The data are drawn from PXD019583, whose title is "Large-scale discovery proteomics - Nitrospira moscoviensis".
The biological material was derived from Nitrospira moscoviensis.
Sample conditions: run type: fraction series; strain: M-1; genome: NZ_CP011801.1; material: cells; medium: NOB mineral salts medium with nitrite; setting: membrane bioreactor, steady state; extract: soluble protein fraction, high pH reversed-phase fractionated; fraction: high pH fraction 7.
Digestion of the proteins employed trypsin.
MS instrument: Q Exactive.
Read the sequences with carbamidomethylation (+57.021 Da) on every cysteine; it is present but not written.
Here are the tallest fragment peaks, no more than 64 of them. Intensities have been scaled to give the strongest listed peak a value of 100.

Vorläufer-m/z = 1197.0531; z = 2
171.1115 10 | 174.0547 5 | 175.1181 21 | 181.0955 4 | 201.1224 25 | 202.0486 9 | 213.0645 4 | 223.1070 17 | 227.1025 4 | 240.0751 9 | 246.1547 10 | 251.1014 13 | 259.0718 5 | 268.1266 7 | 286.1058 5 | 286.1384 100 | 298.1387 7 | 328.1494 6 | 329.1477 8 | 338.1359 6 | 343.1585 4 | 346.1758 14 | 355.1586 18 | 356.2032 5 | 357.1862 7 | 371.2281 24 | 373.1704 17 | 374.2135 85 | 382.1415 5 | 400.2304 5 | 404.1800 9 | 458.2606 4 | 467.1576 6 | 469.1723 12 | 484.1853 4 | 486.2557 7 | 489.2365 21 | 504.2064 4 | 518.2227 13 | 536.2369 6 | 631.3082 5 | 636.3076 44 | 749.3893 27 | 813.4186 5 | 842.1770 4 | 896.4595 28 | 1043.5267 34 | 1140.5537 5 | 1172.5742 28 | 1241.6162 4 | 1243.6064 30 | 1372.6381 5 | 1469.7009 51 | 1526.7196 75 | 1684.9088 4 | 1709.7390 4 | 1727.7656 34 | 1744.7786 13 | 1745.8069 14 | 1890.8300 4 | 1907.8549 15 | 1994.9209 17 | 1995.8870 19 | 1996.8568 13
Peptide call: LGDISYW[+31.9898]GPEAEFFIFDQAR
Confidence: moderate
Could also be: LGDSIYW[+31.9898]GPEAEFFIFDQAR (very weak)
Two adjacent residues could be the other way round.
Annotation (best match): b2 at 171.1115; y1 at 175.1181; IS internal at 201.1224; SY-CO internal at 223.1070; PE internal at 227.1025; y2 at 246.1547; SY internal at 251.1014; b3-H2O at 268.1266; b3 at 286.1384; PEA internal at 298.1387; GPEA internal at 355.1586; y3-H2O at 356.2032; y3-NH3 at 357.1862; GDIS internal at 373.1704; y3 at 374.2135; a5 at 458.2606; SYW[+31.9898] internal at 469.1723; b5 at 486.2557; y4 at 489.2365; b6-H2O at 631.3082; y5 at 636.3076; y6 at 749.3893; y7 at 896.4595; y8 at 1043.5267; y9 at 1172.5742; y10 at 1243.6064; y11 at 1372.6381; y12 at 1469.7009; y13 at 1526.7196; y14-NH3 at 1727.7656; y14 at 1744.7786; y15-NH3 at 1890.8300; y15 at 1907.8549